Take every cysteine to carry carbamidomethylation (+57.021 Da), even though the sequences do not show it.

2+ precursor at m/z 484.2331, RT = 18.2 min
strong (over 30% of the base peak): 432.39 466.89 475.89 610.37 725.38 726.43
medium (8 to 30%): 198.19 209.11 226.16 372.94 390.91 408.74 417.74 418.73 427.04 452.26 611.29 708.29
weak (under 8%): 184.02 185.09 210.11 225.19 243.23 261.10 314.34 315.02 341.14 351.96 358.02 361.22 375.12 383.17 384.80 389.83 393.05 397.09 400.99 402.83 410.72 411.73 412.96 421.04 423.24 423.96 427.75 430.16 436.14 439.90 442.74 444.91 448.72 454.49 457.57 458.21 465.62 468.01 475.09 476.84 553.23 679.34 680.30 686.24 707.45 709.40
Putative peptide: NKN[Deamidated]GTYNR, 0.99
Chemical formula: C39H62N14O15
Explained intensity: 38%
Cleavages seen: 5 of 7
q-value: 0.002
Measured neutral mass: 966.452 Da
Order taken from the database: N1-K2, N7-R8
Interpreted peaks: 225.19 [b2-H2O]; 226.16 [b2-NH3]; 243.23 [b2]; 341.14 [b3-NH3]; 452.26 [y3]; 553.23 [y4]; 610.37 [y5]; 611.29 [y5 isotope]; 679.34 [b6]; 708.29 [y6-NH3]; 709.40 [y6-NH3 isotope]; 725.38 [y6]; 726.43 [y6 isotope]

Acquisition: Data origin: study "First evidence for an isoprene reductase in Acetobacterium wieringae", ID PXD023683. The sample: organism: enrichment culture (Acetobacterium wieringae and Comamonas sp.); material: cells; medium: H2/bicarbonate minimal medium; treatment: isoprene; time: 10 days. Cleavage enzyme: trypsin. Mass spectrometer Orbitrap Fusion Lumos, fragmentation HCD. Low-resolution MS/MS; allow 0.5 m/z on fragment masses.